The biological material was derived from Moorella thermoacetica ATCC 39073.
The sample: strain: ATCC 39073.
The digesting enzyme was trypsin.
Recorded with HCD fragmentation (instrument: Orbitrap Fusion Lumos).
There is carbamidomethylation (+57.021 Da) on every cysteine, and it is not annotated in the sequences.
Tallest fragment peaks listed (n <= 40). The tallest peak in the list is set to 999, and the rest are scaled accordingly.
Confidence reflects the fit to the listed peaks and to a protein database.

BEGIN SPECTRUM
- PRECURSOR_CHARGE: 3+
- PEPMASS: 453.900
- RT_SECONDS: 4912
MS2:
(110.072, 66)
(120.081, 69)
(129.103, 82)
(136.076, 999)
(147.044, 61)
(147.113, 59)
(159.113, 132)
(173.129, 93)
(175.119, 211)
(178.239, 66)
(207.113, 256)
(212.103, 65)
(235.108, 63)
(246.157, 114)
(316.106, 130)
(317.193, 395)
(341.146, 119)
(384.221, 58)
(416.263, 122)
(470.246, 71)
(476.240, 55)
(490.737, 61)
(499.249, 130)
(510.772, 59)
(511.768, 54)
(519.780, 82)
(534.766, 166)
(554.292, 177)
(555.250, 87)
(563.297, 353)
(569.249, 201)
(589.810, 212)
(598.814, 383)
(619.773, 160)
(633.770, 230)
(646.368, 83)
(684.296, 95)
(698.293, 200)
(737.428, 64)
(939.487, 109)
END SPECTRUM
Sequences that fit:
  YASVGDVIIASVK, carrying a calcium ion in place of two protons (+37.947 Da) at an undetermined site: low, 40%
  anything else: low, 60%
Measured neutral mass: 1358.678 Da
Explained peaks:
147.113,y1
939.487,y9
470.246,y9++
519.780,y10++
563.297,y11++
598.814,y12++
235.108,b2
129.103,y1-H2O
510.772,y10-H2O++
554.292,y11-H2O++
589.810,y12-H2O++
207.113,a2
136.076,immonium Y